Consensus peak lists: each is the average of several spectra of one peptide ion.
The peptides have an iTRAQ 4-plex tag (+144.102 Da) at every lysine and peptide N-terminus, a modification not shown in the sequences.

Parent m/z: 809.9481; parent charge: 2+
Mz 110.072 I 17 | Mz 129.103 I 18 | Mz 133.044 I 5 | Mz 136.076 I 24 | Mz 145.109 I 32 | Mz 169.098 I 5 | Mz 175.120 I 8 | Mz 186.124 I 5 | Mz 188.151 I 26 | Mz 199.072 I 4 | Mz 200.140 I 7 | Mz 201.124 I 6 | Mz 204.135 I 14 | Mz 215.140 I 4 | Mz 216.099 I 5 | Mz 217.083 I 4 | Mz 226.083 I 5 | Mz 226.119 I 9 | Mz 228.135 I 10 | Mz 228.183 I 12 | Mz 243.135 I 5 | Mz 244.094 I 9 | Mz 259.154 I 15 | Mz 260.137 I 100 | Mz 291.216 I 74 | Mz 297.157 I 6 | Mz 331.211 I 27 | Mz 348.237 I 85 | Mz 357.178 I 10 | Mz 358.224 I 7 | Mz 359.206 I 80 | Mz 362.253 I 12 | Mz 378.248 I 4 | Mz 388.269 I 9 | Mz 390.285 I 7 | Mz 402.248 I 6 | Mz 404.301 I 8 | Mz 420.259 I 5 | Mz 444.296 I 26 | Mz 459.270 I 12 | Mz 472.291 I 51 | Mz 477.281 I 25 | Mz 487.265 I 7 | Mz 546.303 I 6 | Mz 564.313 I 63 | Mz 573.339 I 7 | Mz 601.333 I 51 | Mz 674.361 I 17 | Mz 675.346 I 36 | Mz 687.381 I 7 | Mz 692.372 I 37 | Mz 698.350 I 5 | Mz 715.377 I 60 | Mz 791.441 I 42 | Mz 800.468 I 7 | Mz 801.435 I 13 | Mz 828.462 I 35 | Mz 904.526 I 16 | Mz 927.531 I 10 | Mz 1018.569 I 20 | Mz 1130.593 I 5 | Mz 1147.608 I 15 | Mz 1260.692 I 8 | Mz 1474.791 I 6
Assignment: DVLENLVQSEGK
Estimated confidence: 0.99
Runners-up: none found
Elemental formula: C64[13C]6H119N17[15N]2O24 | Calculated monoisotopic mass: 1617.8817 Da | Matched intensity: 81% | Backbone bonds with an ion: 11 of 11
Assigned peaks: 145.109 = cleaved tag, 199.072 = internal SE-H2O, 200.140 = internal NL-CO, 215.140 = internal LE-CO, 216.099 = internal QS, 217.083 = internal SE, 226.083 = internal EN-H2O, 228.135 = internal NL, 243.135 = internal LE, 244.094 = internal EN, 260.137 = b1, 291.216 = y1, 331.211 = a2, 348.237 = y2, 357.178 = internal LEN, 359.206 = b2, 444.296 = a3, 459.270 = y3-H2O, 472.291 = b3, 477.281 = y3, 546.303 = y4-H2O, 564.313 = y4, 573.339 = a4, 601.333 = b4, 674.361 = y5-H2O, 675.346 = y5-NH3, 687.381 = a5, 692.372 = y5, 698.350 = b5-NH3, 715.377 = b5, 791.441 = y6, 800.468 = a6, 801.435 = p-NH3^2, 828.462 = b6, 904.526 = y7, 927.531 = b7, 1018.569 = y8, 1130.593 = y9-NH3, 1147.608 = y9, 1260.692 = y10

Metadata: The sample comes from Plasmodium falciparum. Fragmented using HCD.